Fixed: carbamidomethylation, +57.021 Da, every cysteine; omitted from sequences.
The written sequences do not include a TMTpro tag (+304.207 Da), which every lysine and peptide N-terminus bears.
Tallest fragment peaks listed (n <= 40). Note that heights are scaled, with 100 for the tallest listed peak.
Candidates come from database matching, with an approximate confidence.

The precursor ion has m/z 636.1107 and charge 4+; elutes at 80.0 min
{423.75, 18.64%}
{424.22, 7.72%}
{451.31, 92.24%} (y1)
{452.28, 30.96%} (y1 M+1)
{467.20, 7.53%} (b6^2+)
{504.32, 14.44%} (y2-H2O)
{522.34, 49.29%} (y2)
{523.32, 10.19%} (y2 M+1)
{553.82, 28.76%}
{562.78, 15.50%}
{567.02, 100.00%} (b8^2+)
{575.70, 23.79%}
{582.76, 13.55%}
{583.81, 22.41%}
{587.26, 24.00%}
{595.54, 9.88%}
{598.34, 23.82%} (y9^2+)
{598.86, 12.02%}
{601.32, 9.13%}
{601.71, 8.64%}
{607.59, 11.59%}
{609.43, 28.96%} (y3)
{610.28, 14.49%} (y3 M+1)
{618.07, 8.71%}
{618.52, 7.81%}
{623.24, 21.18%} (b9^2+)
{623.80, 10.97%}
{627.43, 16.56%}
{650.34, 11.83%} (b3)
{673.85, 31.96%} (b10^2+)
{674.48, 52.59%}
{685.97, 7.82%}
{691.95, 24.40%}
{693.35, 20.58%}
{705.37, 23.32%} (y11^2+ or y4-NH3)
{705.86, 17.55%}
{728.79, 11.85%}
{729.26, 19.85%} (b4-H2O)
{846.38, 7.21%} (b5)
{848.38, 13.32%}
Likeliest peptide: ANCPVSQALTGTTITLSAK
Confidence: probable
Lower-ranked matches: none close
PTMs: only the fixed ones
Chemical formula: C97[13C]14H191N25[15N]4O35S
Monoisotopic mass: 2540.4129 Da
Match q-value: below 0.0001
Neutral mass: 2540.414 Da

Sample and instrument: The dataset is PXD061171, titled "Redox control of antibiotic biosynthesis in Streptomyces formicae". The material is from Streptomyces formicae. Sample details: material: whole-cell biomass; medium: SFM agar; time: 5 days growth. The protein sample was treated with trypsin for digestion. Which instrument and fragmentation? Orbitrap Eclipse and CID. Fragments were measured at unit resolution, so match them within 0.5 m/z.